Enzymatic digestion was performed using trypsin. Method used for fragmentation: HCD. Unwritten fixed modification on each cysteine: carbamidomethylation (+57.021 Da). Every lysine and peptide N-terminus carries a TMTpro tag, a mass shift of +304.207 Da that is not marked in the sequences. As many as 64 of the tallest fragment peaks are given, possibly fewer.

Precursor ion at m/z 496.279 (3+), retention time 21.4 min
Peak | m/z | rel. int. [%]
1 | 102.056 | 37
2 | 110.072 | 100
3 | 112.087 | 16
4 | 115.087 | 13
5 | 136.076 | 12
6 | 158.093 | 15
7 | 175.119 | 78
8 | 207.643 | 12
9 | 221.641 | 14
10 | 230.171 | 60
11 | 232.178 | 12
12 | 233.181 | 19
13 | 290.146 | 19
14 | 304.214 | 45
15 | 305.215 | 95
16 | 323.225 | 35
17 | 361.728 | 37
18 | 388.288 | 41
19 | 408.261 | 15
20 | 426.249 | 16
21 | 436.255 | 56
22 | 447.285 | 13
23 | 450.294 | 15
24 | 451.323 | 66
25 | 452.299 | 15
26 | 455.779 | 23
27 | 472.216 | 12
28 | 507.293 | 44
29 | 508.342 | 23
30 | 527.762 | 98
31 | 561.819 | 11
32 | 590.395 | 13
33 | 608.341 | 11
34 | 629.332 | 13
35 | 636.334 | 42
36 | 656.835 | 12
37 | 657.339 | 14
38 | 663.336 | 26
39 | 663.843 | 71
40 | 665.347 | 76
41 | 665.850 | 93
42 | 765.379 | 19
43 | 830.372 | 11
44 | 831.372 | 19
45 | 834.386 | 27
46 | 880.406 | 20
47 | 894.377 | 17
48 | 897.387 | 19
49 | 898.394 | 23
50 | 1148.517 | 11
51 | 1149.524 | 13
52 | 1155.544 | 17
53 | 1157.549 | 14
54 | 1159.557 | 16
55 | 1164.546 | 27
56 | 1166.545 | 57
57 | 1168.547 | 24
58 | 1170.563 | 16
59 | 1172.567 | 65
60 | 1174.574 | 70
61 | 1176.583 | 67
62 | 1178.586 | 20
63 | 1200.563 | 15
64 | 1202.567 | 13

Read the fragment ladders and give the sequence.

The neutral mass of the precursor (m/z 496.279, 3+) is 1485.815 Da.

For the b series, read from the N-terminus and start from a proton (1.007):
b1 436.255: +435.248 = M with the terminal +304.21
b2 507.293: +71.038 = A
b3 636.334: +129.041 = E
b4 765.379: +129.045 = E
b5 880.406: +115.027 = D
Taking water and the last b ion from MH+ leaves 588.41 = a mass that would fit K(+304.21) + R

Reading, N- to C-terminus: MAEED(588.41 Da) (unresolved stretches are given as masses).

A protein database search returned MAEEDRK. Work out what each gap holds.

The gap of 588.41 is RK(+304.21), calculated 588.403.
Calculated mass 1485.811 Da; observed 1485.815 Da.

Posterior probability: 99%
Assigned peaks:
intact tag: 305.215
y(1): 451.323
b(1): 436.255
y(2)^2: 304.214
b(2): 507.293
b(3): 636.334
y(3)^2: 361.728
E immonium: 102.056
b(5): 880.406
b(4): 765.379
R-17 immonium: 112.087
y(4)^2: 426.249
a(1): 408.261
y(2)-17: 590.395
a(3): 608.341